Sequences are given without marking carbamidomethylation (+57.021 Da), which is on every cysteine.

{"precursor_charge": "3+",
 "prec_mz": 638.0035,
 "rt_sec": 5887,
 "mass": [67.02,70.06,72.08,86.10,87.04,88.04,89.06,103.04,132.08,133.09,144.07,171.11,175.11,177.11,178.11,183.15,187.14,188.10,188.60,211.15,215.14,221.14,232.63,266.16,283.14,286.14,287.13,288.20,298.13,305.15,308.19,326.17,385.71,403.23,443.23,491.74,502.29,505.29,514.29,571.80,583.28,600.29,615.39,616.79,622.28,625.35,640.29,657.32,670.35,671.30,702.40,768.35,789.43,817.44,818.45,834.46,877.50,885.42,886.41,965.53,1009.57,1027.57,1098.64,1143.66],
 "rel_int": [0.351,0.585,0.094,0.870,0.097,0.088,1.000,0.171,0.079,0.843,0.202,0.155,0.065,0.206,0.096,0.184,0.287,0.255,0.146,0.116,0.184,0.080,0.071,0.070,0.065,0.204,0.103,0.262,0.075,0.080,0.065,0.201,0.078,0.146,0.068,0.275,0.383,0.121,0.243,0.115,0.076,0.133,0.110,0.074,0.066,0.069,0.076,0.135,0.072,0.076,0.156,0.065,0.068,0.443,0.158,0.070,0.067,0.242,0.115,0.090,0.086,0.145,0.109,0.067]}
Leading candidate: TLAENAGLDPIDSLVDLR [99%]
PTMs: none | Mass error: -3.3 ppm | Backbone bonds with an ion: 12 of 17 | Observed mass: 1910.989 Da | Order taken from the database: T1-L2, A3-A6, P10-I11
Assignments: 175.11 [y1] | 288.20 [y2] | 403.23 [y3] | 502.29 [y4] | 615.39 [y5] | 308.19 [y5 2+] | 702.40 [y6] | 817.44 [y7] | 1027.57 [y9] | 514.29 [y9 2+] | 571.80 [y10 2+] | 215.14 [b2] | 600.29 [b6] | 657.32 [b7] | 885.42 [b9] | 1009.57 [y9-H2O] | 505.29 [y9-H2O 2+] | 583.28 [b6-NH3] | 640.29 [b7-NH3] | 187.14 [a2] | 171.11 [GL internal] | 286.14 [GLD internal] | 326.17 [LDP internal] | 625.35 [PIDSLV internal] | 70.06 [imm(P)] | 72.08 [imm(V)] | 86.10 [imm(L/I)] | 88.04 [imm(D)]

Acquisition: Taxonomy: Haloferax mediterranei ATCC 33500. Sample conditions: strain: R-4 (ATCC 33500); material: membrane fraction (detergent micelles); genotype: wild type; treatment: anaerobic with 50 mM nitrate (denitrifying); time: 6 days anaerobic incubation; medium: 20% salt water with 0.5% yeast extract; extract: Triton X-100 solubilised membrane proteins; method: reversed-phase peptide LC, positive ESI QTOF, Auto MS/MS. Proteolysis: trypsin. Precursors were fragmented using CID.